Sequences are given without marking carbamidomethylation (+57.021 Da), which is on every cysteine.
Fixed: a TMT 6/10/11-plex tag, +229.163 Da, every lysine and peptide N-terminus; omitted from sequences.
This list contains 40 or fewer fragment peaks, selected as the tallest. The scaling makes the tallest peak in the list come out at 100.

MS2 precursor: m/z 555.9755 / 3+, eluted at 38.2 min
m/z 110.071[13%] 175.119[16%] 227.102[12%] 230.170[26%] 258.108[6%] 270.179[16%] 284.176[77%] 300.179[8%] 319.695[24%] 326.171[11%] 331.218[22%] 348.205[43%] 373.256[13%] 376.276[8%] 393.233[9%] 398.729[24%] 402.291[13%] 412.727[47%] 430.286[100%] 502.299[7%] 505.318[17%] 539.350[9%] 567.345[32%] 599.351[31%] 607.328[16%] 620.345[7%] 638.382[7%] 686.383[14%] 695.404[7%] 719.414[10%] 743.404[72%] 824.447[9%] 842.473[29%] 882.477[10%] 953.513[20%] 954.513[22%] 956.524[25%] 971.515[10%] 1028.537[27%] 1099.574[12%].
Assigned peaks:
110.071: imm H
175.119: y1
227.102: int(PE)
230.170: tag ion
258.108: int(AGE)
284.176: b3++
300.179: y5++
319.695: b4++
326.171: int(PEV)
331.218: b1
348.205: b5++
373.256: y3
402.291: a2
412.727: b6++
430.286: b2
502.299: y4
539.350: a3
567.345: b3
599.351: y5
638.382: b4
686.383: y6
695.404: b5
743.404: y7
824.447: b6
842.473: y8
953.513: y9-H2O
954.513: y9-H2O 13C
971.515: y9
1028.537: y10
1099.574: y11
Top candidate: TVHAGEVGSPEVVR - 0.99
Calculated monoisotopic mass: 1664.9049 Da
Explained intensity: 84%
Bond coverage: 12 of 13
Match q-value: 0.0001
Protein: Adenosine deaminase (Ada, P03958)
Position in protein: 212-225
Species: Mus musculus
Neutral mass: 1664.905 Da
Order not fixed by the main ion series: none

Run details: Species sampled: Mus musculus. Sample conditions: material: jejunal tissue. Digestion: trypsin. The instrument was Orbitrap Fusion Lumos, and the fragmentation method was HCD.